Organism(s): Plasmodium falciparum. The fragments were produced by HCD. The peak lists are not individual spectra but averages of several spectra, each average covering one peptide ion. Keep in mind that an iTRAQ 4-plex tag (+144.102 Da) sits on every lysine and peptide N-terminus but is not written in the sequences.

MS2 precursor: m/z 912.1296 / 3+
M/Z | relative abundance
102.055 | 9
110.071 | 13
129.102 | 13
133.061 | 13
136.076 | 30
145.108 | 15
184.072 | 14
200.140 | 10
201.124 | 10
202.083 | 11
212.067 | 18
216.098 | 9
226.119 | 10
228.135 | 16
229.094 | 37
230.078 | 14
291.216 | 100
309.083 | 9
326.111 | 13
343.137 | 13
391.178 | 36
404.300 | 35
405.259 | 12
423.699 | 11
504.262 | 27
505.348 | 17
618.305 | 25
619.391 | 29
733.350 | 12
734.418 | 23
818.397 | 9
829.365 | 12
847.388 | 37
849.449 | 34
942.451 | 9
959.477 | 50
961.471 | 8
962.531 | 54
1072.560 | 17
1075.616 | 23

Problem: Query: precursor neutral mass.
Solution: Neutral mass: 2733.367 Da; formula: (m/z − 1.00728) × 3.

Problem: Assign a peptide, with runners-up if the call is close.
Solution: {"MDINNNILNNNNMILDDNTIK": "99%"}

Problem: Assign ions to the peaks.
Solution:
| m/z | ion |
|---|---|
| 291.216 | y1 |
| 404.300 | y2 |
| 505.348 | y3 |
| 619.391 | y4 |
| 734.418 | y5 |
| 849.449 | y6 |
| 962.531 | y7 |
| 1075.616 | y8 |
| 391.178 | b2 |
| 504.262 | b3 |
| 618.305 | b4 |
| 959.477 | b7 |
| 1072.560 | b8 |
| 829.365 | b6-17 |
| 942.451 | b7-17 |
| 200.140 | int(IN-28) |
| 202.083 | int(DN-28) |
| 216.098 | int(NT) |
| 228.135 | int(IN) |
| 229.094 | int(NN) |
| 230.078 | int(DN) |
| 343.137 | int(NNN) |
| 145.108 | whole tag |